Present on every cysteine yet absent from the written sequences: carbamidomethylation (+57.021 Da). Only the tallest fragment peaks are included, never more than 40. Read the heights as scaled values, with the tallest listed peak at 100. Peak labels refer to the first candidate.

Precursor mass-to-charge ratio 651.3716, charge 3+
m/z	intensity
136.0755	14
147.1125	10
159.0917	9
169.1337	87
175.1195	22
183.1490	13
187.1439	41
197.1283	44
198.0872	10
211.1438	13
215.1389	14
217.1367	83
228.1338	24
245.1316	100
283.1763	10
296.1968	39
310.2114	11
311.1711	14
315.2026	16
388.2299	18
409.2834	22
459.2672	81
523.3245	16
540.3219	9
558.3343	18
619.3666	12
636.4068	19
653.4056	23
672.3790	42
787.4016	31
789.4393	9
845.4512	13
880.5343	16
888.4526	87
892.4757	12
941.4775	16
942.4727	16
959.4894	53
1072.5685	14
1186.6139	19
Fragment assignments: 175.1195 y1; 388.2299 y3; 459.2672 y4; 558.3343 y5; 672.3790 y6; 787.4016 y7; 888.4526 y8; 959.4894 y9; 1072.5685 y10; 1186.6139 y11; 245.1316 b2; 653.4056 b6; 880.5343 b8; 941.4775 y9-H2O; 789.4393 y15-NH3²⁺; 217.1367 a2; 169.1337 int(PV-CO); 183.1490 int(LP-CO); 197.1283 int(PV); 211.1438 int(LP); 228.1338 int(LN); 296.1968 int(PVV); 310.2114 int(LPV); 409.2834 int(LPVV); 523.3245 int(PVVLN); 636.4068 int(PVVLNL); 942.4727 y9-H2O 13C
Peptide candidates:
#1 LMLPVVLNLATDNVANVR	0.99
PTMs: none | Calculated monoisotopic mass: 1951.0925 Da | Mass error: +0.3 ppm | Bonds covered: 12 of 17 | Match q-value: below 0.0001 | From protein: Phosphatase PP2A regulatory subunit A/Splicing factor 3B subunit 1-like HEAT repeat domain-containing protein (NEMVEDRAFT_v1g237453, A7SRI7) | Protein positions: 520-537 | Taxon: Nematostella vectensis | Stretches of unproven order: L1-M2, L3-V6, N16-V17

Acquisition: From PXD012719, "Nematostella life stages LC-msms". The sample was prepared from Nematostella vectensis. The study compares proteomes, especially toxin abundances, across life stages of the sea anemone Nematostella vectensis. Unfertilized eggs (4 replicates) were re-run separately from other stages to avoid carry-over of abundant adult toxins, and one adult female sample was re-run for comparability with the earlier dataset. Protease for the digest: trypsin. The instrument was Q Exactive, and the fragmentation method was HCD.